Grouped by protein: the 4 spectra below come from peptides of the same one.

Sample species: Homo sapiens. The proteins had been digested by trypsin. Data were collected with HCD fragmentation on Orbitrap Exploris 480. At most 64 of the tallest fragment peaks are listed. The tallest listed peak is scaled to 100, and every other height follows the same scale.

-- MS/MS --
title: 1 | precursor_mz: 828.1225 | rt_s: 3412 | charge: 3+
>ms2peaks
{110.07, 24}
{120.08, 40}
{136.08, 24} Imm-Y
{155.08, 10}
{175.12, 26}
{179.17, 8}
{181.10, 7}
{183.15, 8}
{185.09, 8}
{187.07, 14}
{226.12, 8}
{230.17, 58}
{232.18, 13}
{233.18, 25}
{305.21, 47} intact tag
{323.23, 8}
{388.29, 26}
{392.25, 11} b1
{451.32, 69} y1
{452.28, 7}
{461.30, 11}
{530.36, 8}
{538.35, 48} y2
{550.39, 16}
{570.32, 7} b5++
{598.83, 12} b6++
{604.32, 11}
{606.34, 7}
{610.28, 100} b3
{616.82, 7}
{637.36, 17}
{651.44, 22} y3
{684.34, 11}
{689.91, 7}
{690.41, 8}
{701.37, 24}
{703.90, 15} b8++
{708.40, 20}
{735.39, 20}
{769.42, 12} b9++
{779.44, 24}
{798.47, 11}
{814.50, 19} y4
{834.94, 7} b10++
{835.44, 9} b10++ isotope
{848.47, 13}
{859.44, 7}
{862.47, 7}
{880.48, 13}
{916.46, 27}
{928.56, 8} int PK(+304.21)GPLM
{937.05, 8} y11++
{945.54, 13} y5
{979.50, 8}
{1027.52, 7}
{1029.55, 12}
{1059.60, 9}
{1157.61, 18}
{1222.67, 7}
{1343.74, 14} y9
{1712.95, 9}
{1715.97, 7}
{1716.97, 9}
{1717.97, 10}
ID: (+304.21)-SCDPK(+304.21)GPLMMYISK(+304.21)
Probability: 99%

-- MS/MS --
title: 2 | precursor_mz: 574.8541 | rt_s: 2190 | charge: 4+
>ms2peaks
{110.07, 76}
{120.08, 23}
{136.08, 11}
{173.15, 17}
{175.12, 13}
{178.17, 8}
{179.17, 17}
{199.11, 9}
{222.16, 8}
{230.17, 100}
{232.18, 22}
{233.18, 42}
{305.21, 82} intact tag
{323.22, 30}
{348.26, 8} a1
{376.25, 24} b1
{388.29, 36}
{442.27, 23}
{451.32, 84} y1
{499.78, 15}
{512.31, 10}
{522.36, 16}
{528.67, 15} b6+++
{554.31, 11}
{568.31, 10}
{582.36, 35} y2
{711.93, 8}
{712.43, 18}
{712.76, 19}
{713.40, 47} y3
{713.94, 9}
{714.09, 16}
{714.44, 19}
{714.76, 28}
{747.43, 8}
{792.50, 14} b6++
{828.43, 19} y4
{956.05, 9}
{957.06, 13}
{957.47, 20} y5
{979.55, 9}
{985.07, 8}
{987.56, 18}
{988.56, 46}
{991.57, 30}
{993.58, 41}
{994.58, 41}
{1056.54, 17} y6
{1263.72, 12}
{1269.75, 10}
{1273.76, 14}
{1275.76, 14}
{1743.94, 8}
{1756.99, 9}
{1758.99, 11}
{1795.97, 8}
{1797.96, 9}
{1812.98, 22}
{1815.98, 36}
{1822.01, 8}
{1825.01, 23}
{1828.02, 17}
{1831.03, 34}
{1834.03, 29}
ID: (+304.21)-AK(+304.21)K(+304.21)VEDMMK(+304.21)
Probability: 99%

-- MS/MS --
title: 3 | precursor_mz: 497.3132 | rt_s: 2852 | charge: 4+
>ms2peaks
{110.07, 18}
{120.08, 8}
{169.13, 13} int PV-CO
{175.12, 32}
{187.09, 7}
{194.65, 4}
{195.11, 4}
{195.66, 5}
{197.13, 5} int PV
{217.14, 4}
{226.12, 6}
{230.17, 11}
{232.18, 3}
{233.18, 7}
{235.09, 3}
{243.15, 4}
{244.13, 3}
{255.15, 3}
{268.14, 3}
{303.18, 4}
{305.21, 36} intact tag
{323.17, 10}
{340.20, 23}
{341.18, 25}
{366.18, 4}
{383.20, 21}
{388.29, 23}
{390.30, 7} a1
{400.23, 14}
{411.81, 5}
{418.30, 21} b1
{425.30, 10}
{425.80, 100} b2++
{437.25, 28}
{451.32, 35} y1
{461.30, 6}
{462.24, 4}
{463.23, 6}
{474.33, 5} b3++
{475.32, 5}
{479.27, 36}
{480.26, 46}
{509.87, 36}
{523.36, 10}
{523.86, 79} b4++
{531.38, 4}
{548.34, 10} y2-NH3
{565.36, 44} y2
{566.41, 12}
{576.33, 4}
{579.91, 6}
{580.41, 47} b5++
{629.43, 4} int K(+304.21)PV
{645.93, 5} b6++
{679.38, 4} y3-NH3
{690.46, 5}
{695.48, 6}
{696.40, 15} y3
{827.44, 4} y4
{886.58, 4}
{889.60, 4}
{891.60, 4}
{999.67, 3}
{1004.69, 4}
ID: (+304.21)-IK(+304.21)PVLMMNK(+304.21)
Probability: 99%

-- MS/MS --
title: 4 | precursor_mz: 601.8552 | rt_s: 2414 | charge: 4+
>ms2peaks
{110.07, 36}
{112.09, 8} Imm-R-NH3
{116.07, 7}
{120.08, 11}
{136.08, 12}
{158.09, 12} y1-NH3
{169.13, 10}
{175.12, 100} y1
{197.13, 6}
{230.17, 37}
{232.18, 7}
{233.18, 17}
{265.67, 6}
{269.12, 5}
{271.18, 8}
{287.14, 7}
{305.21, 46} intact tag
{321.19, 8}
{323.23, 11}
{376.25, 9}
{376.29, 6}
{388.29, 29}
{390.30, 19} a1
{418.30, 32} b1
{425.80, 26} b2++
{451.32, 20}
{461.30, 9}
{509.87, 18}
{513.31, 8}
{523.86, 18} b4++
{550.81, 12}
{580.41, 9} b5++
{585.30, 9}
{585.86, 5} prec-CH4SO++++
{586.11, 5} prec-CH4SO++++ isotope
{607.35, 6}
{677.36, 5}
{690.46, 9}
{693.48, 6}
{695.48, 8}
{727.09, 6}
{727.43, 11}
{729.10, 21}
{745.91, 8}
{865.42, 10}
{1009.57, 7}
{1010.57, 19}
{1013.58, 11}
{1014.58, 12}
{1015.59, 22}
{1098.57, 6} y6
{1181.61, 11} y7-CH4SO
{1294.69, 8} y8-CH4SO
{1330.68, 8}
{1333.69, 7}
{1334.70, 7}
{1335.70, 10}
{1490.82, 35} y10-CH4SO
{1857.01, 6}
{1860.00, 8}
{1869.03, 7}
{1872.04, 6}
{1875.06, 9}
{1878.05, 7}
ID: (+304.21)-IK(+304.21)PVLM(+15.99)MNK(+304.21)MDR
Probability: 90%
Lower-ranked matches: (+304.21)-IK(+304.21)PVLMM(+15.99)NK(+304.21)MDR - 5%
The doubt is over which residue is modified.

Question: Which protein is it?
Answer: Elongation factor 2 (EEF2, P13639).

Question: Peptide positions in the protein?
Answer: IKPVLMMNK (151-159), IKPVLMMNKMDR (151-162), AKKVEDMMK (250-258), SCDPKGPLMMYISK (387-400).

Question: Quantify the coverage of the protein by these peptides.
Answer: The covered part amounts to 35 of 858 residues (4%).